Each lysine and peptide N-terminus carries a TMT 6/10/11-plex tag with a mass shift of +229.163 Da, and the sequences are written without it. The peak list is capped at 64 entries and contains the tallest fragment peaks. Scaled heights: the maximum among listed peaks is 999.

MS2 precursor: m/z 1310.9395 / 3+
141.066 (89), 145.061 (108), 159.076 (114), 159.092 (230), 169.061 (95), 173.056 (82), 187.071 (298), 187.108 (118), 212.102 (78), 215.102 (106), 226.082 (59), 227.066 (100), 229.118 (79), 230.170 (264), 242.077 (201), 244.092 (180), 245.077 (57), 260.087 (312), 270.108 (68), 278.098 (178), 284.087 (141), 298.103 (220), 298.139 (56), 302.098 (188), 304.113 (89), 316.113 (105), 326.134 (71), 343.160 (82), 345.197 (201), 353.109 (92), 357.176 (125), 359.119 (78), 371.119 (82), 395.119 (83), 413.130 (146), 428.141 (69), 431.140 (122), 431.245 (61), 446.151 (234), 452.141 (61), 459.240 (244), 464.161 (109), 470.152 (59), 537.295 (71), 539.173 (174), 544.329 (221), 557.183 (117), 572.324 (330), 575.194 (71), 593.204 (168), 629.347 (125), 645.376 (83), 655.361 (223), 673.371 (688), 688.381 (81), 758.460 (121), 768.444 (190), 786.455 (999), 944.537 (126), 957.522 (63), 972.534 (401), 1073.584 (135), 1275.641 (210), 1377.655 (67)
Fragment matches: y2-H2O at 145.06; EG-CO internal at 159.08; imm W at 159.09; EG-H2O internal at 169.06; DG internal at 173.06; EG internal at 187.07; DV-CO internal at 187.11; DV internal at 215.10; ED-H2O internal at 227.07; VE internal at 229.12; cleaved tag at 230.17; DQ internal at 244.09; ED internal at 245.08; y3-H2O at 260.09; y3 at 278.10; GED-H2O internal at 284.09; EGE-H2O internal at 298.10; GED internal at 302.10; TSD internal at 304.11; EGE internal at 316.11; QDV internal at 343.16; b1 at 345.20; DQL internal at 357.18; GEDG internal at 359.12; EGED internal at 431.14; a2 at 431.25; y5-H2O at 446.15; b2 at 459.24; y5 at 464.16; a3 at 544.33; b3 at 572.32; y6-H2O at 575.19; y6 at 593.20; a4 at 645.38; b4-H2O at 655.36; b4 at 673.37; DSQK internal at 688.38; a5 at 758.46; b5-H2O at 768.44; b5 at 786.46; a6 at 944.54; b6 at 972.53; b7 at 1073.58; b9 at 1275.64
Sequences that fit:
1. DNLTLWTSDMQTEGEDSQKDQLQDVEGEDGS with an M+2 precursor | 85%
2. anything else | 15%
PTMs: only the fixed ones
Monoisotopic mass: 3927.7846 Da
Share of listed intensity explained: 82%
Backbone bonds with an ion: 11 of 30
Source protein: 14-3-3 protein epsilon (A0A977THL8)
Position in protein: 236-266
Measured neutral mass: 3929.797 Da (M+2 peak)

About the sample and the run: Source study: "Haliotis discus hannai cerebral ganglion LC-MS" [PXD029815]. The sample under study is from Haliotis discus hannai. Sample details: run type: fraction series; material: cerebral ganglion; time of day: 00:00 (group D) and 12:00 (group L) mixed in TMT set. The proteins had been digested by trypsin. Mass spectrometer LTQ FT, fragmentation HCD.